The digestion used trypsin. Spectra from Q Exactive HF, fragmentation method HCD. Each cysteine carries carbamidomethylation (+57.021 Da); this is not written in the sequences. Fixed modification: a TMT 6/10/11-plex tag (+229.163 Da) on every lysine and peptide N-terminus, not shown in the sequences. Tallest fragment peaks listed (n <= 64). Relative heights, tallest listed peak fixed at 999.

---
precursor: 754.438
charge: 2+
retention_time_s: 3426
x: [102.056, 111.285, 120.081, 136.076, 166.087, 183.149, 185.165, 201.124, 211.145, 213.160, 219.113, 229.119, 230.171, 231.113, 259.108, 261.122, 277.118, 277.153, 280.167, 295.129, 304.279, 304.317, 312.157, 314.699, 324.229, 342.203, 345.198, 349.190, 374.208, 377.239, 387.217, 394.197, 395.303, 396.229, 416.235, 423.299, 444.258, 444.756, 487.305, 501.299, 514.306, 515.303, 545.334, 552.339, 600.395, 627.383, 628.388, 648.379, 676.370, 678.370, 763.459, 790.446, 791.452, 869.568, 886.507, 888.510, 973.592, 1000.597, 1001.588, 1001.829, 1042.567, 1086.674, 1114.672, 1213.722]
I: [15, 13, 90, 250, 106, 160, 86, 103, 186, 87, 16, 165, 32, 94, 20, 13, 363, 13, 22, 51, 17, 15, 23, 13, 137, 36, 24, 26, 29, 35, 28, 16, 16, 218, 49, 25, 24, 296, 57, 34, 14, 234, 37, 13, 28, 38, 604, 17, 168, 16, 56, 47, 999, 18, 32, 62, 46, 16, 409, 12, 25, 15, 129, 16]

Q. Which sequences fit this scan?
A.
1. DAVIYPILVEF	99%

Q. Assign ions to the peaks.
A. 791.452 b5 | 628.388 b4 | 1001.588 b7 | 277.118 y2-H2O | 136.076 imm. Y | 515.303 b3 | 211.145 int PI | 229.119 int VE | 183.149 int PI-CO | 324.229 int PIL | 1114.672 b8 | 166.087 y1 | 201.124 int VE-CO | 120.081 imm. F | 213.160 int VI | 185.165 int VI-CO | 888.510 b6 | 487.305 a3 | 763.459 a5 | 295.129 y2 | 416.235 b2 | 973.592 a7 | 342.203 int LVE | 230.171 intact tag | 374.208 int IYP | 600.395 a4 | 423.299 int PILV | 345.198 b1 | 394.197 y3 | 1086.674 a8 | 102.056 imm. E | 277.153 int IY | 261.122 int YP | 552.339 int PILVE

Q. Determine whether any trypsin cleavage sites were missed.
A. No site was missed.

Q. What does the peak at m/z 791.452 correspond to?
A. What appears at m/z 791.452 is b5, namely the first 5 residues (DAVIY), charge 1+.

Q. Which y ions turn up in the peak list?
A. y1, y2 and y3.